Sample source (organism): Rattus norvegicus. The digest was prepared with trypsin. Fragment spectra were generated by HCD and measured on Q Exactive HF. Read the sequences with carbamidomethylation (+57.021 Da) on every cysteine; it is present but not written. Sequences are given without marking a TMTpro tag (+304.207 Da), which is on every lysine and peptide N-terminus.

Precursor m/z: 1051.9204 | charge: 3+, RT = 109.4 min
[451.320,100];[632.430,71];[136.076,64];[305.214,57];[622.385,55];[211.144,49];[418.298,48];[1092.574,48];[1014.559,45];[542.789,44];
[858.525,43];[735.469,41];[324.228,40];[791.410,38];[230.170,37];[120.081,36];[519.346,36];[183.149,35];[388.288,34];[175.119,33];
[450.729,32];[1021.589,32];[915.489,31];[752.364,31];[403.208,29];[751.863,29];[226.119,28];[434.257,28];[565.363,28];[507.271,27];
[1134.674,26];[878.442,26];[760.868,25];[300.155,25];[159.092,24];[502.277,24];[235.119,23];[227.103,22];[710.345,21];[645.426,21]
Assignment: LTLPEYLPPHAVIYIDVPVSEIQSR - very likely
Monoisotopic mass: 3152.7446 Da; Precursor error: -1.7 ppm; Backbone bonds with an ion: 9 of 24; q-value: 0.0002
What each peak is:
[451.320,100] <?>;[632.430,71] <b3>;[136.076,64] <immonium Y>;[305.214,57] <cleaved tag>;[622.385,55] <?>;[211.144,49] <?>;[418.298,48] <b1>;[1092.574,48] <?>;[1014.559,45] <y9>;[542.789,44] <?>;
[858.525,43] <b5>;[735.469,41] <?>;[324.228,40] <?>;[791.410,38] <?>;[230.170,37] <?>;[120.081,36] <?>;[519.346,36] <b2>;[183.149,35] <?>;[388.288,34] <?>;[175.119,33] <y1>;
[450.729,32] <?>;[1021.589,32] <b6>;[915.489,31] <y8>;[752.364,31] <?>;[403.208,29] <int(PPHA)>;[751.863,29] <?>;[226.119,28] <?>;[434.257,28] <?>;[565.363,28] <?>;[507.271,27] <?>;
[1134.674,26] <b7>;[878.442,26] <?>;[760.868,25] <?>;[300.155,25] <?>;[159.092,24] <?>;[502.277,24] <int(PPHAV)>;[235.119,23] <?>;[227.103,22] <?>;[710.345,21] <?>;[645.426,21] <?>